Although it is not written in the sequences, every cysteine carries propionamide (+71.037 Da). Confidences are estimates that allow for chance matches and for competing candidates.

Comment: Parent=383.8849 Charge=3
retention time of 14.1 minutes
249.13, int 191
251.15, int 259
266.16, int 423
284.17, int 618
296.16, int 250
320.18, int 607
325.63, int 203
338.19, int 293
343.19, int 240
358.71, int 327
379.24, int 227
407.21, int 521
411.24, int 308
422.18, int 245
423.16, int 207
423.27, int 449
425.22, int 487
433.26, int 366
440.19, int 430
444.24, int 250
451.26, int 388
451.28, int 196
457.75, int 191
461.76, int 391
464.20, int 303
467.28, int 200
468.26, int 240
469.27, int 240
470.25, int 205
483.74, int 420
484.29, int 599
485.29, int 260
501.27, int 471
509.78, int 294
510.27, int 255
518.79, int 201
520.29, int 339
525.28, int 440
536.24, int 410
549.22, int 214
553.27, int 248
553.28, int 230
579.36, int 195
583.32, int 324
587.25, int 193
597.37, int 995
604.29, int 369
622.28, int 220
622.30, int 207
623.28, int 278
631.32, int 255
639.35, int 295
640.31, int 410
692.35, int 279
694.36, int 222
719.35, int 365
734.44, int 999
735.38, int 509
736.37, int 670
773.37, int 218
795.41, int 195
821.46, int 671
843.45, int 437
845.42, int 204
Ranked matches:
* INTSHLSIHK (0.99)
Modifications: none
Formula: C50H84N16O15
Calculated mass: 1148.6302 Da
Precursor mass error: +2.3 ppm
Explained intensity: 45%
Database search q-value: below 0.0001
Measured neutral mass: 1148.633 Da
Stretches of unproven order: S7-I8, H9-K10
Annotated peaks: 284.17 = y2 | 484.29 = y4 | 597.37 = y5 | 734.44 = y6 | 821.46 = y7 | 411.24 = y7^2 | 461.76 = y8^2 | 518.79 = y9^2 | 553.27 = b5 | 266.16 = y2-18 | 579.36 = y5-18 | 358.71 = y6-18^2 | 509.78 = y9-18^2 | 510.27 = y9-17^2 | 536.24 = b5-17 | 735.38 = b7-18 | 736.37 = b7-17 | 525.28 = a5 | 425.22 = internal SHLS | 440.19 = internal NTSH | 451.26 = internal HLSI

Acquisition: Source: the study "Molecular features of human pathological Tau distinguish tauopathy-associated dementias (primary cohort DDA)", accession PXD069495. The sample was sourced from Homo sapiens. Experimental condition: material: cerebral cortex; clinical group: chronic traumatic encephalopathy; extract: sarkosyl-insoluble fraction. Proteins were proteolysed with trypsin. The data come from timsTOF Pro.